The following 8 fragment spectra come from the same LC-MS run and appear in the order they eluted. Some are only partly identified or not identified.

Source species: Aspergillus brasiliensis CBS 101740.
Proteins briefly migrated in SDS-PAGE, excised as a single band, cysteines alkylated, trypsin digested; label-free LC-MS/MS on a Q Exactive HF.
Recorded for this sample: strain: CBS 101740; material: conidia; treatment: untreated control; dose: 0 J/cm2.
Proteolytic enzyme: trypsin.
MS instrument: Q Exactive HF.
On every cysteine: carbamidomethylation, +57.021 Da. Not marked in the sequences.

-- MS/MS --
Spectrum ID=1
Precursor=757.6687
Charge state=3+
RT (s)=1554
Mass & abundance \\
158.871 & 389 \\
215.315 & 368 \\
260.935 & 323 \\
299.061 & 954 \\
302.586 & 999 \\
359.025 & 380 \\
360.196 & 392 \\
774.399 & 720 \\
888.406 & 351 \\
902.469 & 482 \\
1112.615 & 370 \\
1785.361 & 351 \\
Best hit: M[Oxidation]NFSHGSYEYHQSVIDNAR
Probability: 60%
Competing matches: -
Peaks accounted for: y3 (360.196) | y7 (774.399) | y15(2+) (888.406) | y8 (902.469)

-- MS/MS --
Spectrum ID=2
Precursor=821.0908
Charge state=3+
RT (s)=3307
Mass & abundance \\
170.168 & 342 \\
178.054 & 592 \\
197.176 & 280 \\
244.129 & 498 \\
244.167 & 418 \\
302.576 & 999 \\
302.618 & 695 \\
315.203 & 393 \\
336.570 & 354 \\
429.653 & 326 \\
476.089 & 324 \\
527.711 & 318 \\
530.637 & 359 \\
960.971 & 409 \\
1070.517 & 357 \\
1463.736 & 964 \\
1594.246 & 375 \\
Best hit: SVGVVVGPDSTPTLSFTSGSEGRPK
Probability: 60%
Competing matches: -
Peaks accounted for: b3 (244.129) | y2 (244.167) | y19(2+) (960.971) | y14 (1463.736)

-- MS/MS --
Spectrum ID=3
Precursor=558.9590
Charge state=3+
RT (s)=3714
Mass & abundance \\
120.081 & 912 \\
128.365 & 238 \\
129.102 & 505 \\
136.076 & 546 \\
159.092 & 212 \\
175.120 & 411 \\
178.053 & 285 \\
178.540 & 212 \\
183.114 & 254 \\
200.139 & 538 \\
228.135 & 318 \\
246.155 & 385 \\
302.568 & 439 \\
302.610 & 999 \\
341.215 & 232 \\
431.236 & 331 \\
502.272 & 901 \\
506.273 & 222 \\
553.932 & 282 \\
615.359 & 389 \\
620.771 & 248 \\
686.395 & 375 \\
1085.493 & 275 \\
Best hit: NLLTCASQTAIAAANR
Probability: 90%
Competing matches: -
Chemical formula: C68H119N23O24S
Matched intensity: 37%
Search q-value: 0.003
Peaks accounted for: y1 (175.120) | a2 (200.139) | b2 (228.135) | b3 (341.215) | y4 (431.236) | y5 (502.272) | y6 (615.359) | y7 (686.395)

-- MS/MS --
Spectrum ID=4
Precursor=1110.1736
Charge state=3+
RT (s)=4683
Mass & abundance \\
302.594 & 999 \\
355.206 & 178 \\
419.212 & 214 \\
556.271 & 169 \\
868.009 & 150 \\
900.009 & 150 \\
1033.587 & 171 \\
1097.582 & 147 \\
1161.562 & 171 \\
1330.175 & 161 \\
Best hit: M[Oxidation]AGTEDGVTEPQATFSSCFAQPFLALHPM[Oxidation]R
Probability: 60%
Competing matches: -
Peaks accounted for: y3 (419.212) | y4 (556.271) | y9-CH4SO (1033.587) | y9 (1097.582) | y20(2+) (1161.562)

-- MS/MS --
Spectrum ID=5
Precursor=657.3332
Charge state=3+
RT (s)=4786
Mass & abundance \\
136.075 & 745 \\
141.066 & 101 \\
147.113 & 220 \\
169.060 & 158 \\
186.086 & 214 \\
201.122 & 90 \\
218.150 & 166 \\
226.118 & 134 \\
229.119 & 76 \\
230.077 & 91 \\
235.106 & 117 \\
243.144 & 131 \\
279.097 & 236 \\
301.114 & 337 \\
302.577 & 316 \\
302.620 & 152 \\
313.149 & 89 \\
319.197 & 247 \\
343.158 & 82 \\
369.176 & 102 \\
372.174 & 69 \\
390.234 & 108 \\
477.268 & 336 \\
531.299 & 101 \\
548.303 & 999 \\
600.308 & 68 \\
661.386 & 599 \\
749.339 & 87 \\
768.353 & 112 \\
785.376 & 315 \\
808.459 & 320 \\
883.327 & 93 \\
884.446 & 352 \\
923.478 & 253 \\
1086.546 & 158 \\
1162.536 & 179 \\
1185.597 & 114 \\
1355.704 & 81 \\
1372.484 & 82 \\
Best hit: ANDINKEVYDFLASATAK
Probability: 99%
Competing matches: -
Chemical formula: C87H136N22O30
Matched intensity: 79%
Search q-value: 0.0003
Peaks accounted for: imm. Y (136.075) | y1 (147.113) | b2-NH3 (169.060) | b2 (186.086) | y2-NH3 (201.122) | y2 (218.150) | internal DI (229.119) | internal ND (230.077) | internal NK (243.144) | internal YD (279.097) | b3 (301.114) | y3 (319.197) | internal NDI (343.158) | y4 (390.234) | y5 (477.268) | y6 (548.303) | y7 (661.386) | b7-NH3 (768.353) | b7 (785.376) | y8 (808.459) | b8 (884.446) | y9 (923.478) | y10 (1086.546) | b10 (1162.536)

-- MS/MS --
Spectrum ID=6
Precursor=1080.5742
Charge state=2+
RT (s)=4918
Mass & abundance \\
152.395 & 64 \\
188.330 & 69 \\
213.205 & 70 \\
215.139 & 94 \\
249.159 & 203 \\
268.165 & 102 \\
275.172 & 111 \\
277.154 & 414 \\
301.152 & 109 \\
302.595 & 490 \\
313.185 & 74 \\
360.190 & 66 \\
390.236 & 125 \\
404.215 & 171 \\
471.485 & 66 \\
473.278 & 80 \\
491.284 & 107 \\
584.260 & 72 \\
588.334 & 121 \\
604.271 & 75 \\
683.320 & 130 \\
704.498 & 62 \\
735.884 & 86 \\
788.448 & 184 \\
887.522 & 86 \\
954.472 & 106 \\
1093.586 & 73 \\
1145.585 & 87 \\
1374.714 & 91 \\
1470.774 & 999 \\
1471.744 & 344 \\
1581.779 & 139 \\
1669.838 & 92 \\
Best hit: LYLTAQPLDEEVSLAIEAGK
Probability: 99%
Competing matches: -
Chemical formula: C97H158N22O33
Matched intensity: 65%
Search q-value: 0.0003
Peaks accounted for: internal LT (215.139) | a2 (249.159) | y3 (275.172) | b2 (277.154) | internal TAQ (301.152) | b3 (390.236) | y4 (404.215) | b4-H2O (473.278) | b4 (491.284) | y6 (588.334) | internal PLDEEV (683.320) | y14(2+) (735.884) | y8 (788.448) | y9 (887.522) | y11 (1145.585) | y14 (1470.774) | y15-NH3 (1581.779) | y16 (1669.838)

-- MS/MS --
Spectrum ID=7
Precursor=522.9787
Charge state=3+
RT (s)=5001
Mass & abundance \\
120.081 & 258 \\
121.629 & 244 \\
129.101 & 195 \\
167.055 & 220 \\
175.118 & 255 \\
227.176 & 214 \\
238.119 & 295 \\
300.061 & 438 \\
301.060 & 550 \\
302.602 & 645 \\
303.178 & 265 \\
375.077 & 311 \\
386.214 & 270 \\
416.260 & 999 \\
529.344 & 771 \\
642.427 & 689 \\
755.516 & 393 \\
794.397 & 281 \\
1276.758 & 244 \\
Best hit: ESLQPGTVLILLAGR
Probability: 90%
Competing matches: -
Chemical formula: C70H123N19O21
Matched intensity: 51%
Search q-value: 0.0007
Peaks accounted for: y1 (175.118) | internal LI (227.176) | y3 (303.178) | y4 (416.260) | y5 (529.344) | y6 (642.427) | y7 (755.516) | b8-H2O (794.397)

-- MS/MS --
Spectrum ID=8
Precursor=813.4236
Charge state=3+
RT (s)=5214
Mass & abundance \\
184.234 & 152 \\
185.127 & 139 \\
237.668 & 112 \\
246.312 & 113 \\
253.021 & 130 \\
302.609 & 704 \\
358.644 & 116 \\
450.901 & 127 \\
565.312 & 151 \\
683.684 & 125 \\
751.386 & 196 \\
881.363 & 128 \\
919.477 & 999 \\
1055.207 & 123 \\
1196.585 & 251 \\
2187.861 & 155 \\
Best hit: LAACLLDSLATLNYPAWGYGLR
Probability: 60%
Competing matches: -
Peaks accounted for: b2 (185.127) | y5 (565.312) | y6 (751.386) | y8 (919.477) | y10 (1196.585)